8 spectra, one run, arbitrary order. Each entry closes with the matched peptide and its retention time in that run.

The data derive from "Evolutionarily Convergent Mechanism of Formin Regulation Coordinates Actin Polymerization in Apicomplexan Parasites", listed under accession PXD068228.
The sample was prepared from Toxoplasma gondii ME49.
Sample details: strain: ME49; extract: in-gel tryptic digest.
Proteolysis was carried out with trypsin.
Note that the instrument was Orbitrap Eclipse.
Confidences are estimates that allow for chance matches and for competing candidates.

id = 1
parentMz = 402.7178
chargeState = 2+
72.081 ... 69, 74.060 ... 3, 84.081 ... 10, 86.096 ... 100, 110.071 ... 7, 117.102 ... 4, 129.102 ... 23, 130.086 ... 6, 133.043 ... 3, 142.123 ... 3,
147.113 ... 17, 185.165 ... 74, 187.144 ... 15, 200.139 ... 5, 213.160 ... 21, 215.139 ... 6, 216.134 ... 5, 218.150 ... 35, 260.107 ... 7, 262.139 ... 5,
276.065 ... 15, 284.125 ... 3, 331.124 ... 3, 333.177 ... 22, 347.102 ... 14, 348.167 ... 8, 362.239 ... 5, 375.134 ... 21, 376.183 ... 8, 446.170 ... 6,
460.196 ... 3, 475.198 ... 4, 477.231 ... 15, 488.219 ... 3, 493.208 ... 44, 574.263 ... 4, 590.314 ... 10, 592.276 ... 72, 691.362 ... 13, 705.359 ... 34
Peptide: VLVC(+57.02)DAK
Confidence: 99%
Also possible: -
Peak annotations:
- 72.081: imm(V)
- 84.081: imm(K-NH3)
- 86.096: imm(L/I)
- 129.102: y1-H2O
- 130.086: y1-NH3
- 133.043: imm(C(cam))
- 147.113: y1
- 185.165: a2
- 200.139: y2-H2O
- 213.160: b2
- 218.150: y2
- 260.107: VC(+57.02) internal
- 276.065: C(+57.02)D internal
- 333.177: y3
- 347.102: C(+57.02)DA internal
- 375.134: VC(+57.02)D internal
- 446.170: VC(+57.02)DA internal
- 475.198: y4-H2O
- 488.219: LVC(+57.02)D internal
- 493.208: y4
- 574.263: y5-H2O
- 592.276: y5
- 705.359: y6
Further peaks fit a co-eluting peptide: ITITNDK [z=2] - b2 215.139, y2 262.139, y3 376.183, y4 477.231, y5 590.314, y6 691.362
Retention time: 15.8 min

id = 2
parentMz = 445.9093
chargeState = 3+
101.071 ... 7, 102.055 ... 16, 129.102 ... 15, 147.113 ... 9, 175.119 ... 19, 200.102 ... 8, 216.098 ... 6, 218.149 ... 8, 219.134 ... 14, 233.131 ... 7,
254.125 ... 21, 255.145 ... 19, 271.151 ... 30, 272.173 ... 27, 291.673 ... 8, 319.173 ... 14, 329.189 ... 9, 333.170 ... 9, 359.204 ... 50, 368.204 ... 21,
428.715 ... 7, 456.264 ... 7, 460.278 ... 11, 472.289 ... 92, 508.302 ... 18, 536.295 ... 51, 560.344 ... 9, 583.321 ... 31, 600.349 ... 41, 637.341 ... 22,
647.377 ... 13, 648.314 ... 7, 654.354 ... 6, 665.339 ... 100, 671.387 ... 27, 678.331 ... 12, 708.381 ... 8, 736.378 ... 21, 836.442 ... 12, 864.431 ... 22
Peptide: NRPPAEAQLSPR
Confidence: 99%
Also possible: -
Peak annotations:
- 101.071: imm(Q)
- 102.055: imm(E)
- 175.119: y1
- 200.102: AQ internal
- 233.131: b4++
- 254.125: b2-NH3
- 255.145: y2-NH3
- 271.151: b2
- 272.173: y2
- 291.673: y5-H2O++
- 333.170: b6++
- 359.204: y3
- 368.204: b3
- 472.289: y4
- 508.302: a5
- 536.295: b5
- 583.321: y5-NH3
- 600.349: y5
- 637.341: a6
- 648.314: b6-NH3
- 654.354: y6-NH3
- 665.339: b6
- 671.387: y6
- 708.381: a7
- 736.378: b7
- 836.442: a8
- 864.431: b8
Retention time: 17.1 min

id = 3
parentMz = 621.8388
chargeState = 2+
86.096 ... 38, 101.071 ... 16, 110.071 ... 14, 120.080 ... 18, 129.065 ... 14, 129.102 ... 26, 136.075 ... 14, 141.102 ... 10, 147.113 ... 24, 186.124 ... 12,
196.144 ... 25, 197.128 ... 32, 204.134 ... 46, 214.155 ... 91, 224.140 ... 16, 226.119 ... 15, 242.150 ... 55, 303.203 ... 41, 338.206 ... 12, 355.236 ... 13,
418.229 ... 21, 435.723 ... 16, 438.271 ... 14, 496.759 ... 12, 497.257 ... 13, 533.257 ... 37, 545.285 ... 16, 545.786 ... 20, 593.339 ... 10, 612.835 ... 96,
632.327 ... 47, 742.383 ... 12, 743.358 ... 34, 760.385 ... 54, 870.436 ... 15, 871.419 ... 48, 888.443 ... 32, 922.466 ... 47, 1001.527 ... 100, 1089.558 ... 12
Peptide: QILQQVDDVGK
Confidence: 99%
Also possible: -
Peak annotations:
- 86.096: imm(L/I)
- 101.071: a1
- 129.102: y1-H2O
- 147.113: y1
- 186.124: y2-H2O
- 204.134: y2
- 214.155: a2
- 224.140: b2-H2O
- 242.150: b2
- 303.203: y3
- 338.206: b3-NH3
- 355.236: b3
- 418.229: y4
- 435.723: y8-H2O++
- 533.257: y5
- 593.339: b5-H2O
- 612.835: parent-H2O++
- 632.327: y6
- 743.358: y7-NH3
- 760.385: y7
- 870.436: y8-H2O
- 871.419: y8-NH3
- 888.443: y8
- 922.466: b8-H2O
- 1001.527: y9
Retention time: 46.2 min

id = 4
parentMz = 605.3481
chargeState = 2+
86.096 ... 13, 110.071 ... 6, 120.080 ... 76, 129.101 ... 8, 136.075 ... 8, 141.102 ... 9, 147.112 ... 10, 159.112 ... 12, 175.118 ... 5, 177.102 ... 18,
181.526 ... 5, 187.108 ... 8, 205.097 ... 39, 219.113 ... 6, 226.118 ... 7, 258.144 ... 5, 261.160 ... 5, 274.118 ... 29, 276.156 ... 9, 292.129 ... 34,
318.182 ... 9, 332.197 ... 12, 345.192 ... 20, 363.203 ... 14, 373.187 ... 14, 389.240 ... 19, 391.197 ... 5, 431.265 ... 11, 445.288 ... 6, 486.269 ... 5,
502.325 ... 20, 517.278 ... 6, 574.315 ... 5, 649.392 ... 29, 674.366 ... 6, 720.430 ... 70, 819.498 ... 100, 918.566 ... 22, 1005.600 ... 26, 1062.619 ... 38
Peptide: FGSVVAFLLEK
Confidence: 99%
Also possible: -
Peak annotations:
- 86.096: imm(L/I)
- 120.080: imm(F)
- 129.101: y1-H2O
- 147.112: y1
- 159.112: SV-CO internal
- 177.102: a2
- 187.108: SV internal
- 205.097: b2
- 219.113: AF internal
- 258.144: y2-H2O
- 261.160: FL internal
- 274.118: b3-H2O
- 276.156: y2
- 292.129: b3
- 318.182: VAF internal
- 332.197: AFL internal
- 363.203: a4
- 373.187: b4-H2O
- 389.240: y3
- 391.197: b4
- 431.265: VAFL internal
- 502.325: y4
- 649.392: y5
- 720.430: y6
- 819.498: y7
- 918.566: y8
- 1005.600: y9
- 1062.619: y10
Retention time: 98.1 min

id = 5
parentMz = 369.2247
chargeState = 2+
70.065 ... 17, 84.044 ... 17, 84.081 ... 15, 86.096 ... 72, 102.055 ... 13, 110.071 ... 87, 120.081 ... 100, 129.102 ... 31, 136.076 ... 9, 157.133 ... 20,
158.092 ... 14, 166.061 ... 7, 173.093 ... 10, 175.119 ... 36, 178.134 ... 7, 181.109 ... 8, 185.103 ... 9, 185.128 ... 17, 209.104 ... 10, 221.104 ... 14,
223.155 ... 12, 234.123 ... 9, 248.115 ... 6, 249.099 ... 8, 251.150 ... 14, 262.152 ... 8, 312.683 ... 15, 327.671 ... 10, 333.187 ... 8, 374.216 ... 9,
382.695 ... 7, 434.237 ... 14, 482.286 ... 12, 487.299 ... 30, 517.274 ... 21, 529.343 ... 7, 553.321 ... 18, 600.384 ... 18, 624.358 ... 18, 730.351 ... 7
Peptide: LAALHGR
Confidence: 90%
Also possible: -
Peak annotations:
- 86.096: imm(L/I)
- 110.071: imm(H)
- 157.133: a2
- 158.092: y1-NH3
- 175.119: y1
- 185.128: b2
- 223.155: LH-CO internal
- 251.150: LH internal
- 312.683: y6++
- 482.286: y4
- 553.321: y5
- 624.358: y6
Retention time: 13.2 min

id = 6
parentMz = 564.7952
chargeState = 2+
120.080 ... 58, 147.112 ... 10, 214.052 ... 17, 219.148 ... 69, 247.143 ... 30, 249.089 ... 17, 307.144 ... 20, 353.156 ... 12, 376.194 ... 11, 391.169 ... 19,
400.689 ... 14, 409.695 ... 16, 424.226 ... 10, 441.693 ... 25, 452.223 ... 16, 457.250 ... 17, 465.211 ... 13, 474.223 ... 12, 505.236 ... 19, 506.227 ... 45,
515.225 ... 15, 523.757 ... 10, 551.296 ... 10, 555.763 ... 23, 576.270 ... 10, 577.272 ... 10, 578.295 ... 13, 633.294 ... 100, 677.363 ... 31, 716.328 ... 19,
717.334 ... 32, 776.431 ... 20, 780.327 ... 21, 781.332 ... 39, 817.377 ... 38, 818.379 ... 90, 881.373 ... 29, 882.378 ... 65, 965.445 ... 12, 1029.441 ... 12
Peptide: AGSHVVLSAC(+57.02)K
Confidence: 99%
Also possible: -
Peak annotations:
- 147.112: y1
- 307.144: y2
- 353.156: b4
- 424.226: a5
- 452.223: b5
- 457.250: y8++
- 465.211: y4
- 551.296: b6
- 578.295: y5
- 677.363: y6
- 776.431: y7
Further peaks fit a co-eluting peptide: VFTM(+15.99)GAENSR [z=2] - b2 247.143, y3 376.194, y4 505.236, y5 576.270, y6 633.294, y7 780.327, y8 881.373
Retention time: 15.2 min

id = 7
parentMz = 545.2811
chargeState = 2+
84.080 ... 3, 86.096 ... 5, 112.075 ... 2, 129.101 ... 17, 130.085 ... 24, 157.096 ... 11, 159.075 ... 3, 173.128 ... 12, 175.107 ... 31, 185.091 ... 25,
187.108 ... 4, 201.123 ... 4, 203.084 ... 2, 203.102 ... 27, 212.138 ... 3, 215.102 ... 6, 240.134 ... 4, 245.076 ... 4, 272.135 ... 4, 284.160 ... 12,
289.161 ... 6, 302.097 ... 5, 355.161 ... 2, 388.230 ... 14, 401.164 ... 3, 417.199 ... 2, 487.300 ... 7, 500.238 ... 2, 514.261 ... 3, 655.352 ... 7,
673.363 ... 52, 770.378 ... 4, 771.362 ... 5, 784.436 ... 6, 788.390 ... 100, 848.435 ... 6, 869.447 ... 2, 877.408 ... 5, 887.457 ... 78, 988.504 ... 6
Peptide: TTVDEGVVNR
Confidence: 99%
Also possible: -
Peak annotations:
- 129.101: GV-CO internal
- 157.096: GV internal
- 173.128: TV-CO internal
- 175.107: a2
- 185.091: b2-H2O
- 187.108: VD-CO internal
- 201.123: TV internal
- 203.102: b2
- 215.102: VD internal
- 245.076: DE internal
- 272.135: y2-NH3
- 284.160: b3-H2O
- 289.161: y2
- 302.097: DEG internal
- 388.230: y3
- 401.164: VDEG internal
- 417.199: b4
- 487.300: y4
- 655.352: y6-H2O
- 673.363: y6
- 770.378: y7-H2O
- 771.362: y7-NH3
- 788.390: y7
- 869.447: y8-H2O
- 887.457: y8
- 988.504: y9
Retention time: 21.1 min

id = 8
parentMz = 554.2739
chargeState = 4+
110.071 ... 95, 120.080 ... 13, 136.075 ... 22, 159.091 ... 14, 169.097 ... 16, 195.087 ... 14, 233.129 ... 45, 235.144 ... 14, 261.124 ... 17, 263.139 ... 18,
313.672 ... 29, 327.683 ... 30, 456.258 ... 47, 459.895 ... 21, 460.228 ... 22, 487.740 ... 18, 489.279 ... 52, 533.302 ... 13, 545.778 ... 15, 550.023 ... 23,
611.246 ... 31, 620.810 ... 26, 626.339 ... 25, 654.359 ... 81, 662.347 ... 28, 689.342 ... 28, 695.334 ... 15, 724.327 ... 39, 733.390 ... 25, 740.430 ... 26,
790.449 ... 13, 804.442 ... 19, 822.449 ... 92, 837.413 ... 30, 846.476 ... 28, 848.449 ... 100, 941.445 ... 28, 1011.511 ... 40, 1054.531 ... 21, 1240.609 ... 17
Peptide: HGTDEAILHWIDAEHSLNR
Confidence: 99%
Also possible: -
Peak annotations:
- 110.071: imm(H)
- 159.091: imm(W)
- 195.087: b2
- 313.672: y5++
- 459.895: y11+++
- 460.228: y11+++ 13C
- 487.740: b9++
- 489.279: y4
- 550.023: parent-NH3++++
- 611.246: b6
- 620.810: y10++
- 626.339: y5
- 689.342: y11++
- 724.327: b7
- 837.413: b8
- 941.445: y8
- 1054.531: y9
- 1240.609: y10
Further peaks fit a co-eluting peptide: ASVAQLVAVPAPTPSPR [z=3] - y4 456.258, y6 654.359, b8 740.430, y8 822.449
Retention time: 73.4 min